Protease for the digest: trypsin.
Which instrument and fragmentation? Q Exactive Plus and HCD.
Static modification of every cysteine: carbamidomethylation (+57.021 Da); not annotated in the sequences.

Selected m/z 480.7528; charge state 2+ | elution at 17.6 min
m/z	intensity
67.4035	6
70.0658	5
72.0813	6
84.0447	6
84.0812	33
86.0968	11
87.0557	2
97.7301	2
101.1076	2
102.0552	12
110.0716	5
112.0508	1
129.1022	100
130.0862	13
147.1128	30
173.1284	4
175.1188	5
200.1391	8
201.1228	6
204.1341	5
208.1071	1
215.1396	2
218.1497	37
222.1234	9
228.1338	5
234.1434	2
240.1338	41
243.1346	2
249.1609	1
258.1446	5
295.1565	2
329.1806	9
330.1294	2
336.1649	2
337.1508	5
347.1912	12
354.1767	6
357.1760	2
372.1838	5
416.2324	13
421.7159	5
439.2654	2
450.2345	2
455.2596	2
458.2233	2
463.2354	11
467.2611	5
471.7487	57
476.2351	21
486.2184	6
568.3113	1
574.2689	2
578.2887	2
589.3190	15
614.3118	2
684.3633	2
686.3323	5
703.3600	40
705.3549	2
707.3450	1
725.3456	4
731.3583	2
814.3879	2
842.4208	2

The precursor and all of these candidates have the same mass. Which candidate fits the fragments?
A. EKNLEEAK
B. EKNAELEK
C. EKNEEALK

A fits best. Count of matched b and y ions: 11 for A, 7 for B and 7 for C.

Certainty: almost certain
Peak assignments: 84.0447 is Imm-E-H2O, 84.0812 is Imm-K-NH3, 86.0968 is Imm-L/I, 87.0557 is Imm-N, 101.1076 is Imm-K, 102.0552 is a1, 129.1022 is y1-H2O, 130.0862 is y1-NH3, 147.1128 is y1, 200.1391 is y2-H2O, 201.1228 is y2-NH3, 215.1396 is int. LE-CO, 218.1497 is y2, 228.1338 is int. NL, 240.1338 is b2-H2O, 243.1346 is int. LE, 258.1446 is b2, 329.1806 is y3-H2O, 330.1294 is int. EEA, 347.1912 is y3, 354.1767 is b3-H2O, 357.1760 is int. NLE, 372.1838 is b3, 416.2324 is y7++, 458.2233 is y4-H2O, 467.2611 is b4-H2O, 471.7487 is parent-H2O++, 476.2351 is y4, 486.2184 is int. NLEE, 589.3190 is y5, 614.3118 is b5, 686.3323 is y6-NH3, 703.3600 is y6, 725.3456 is b6-H2O, 814.3879 is b7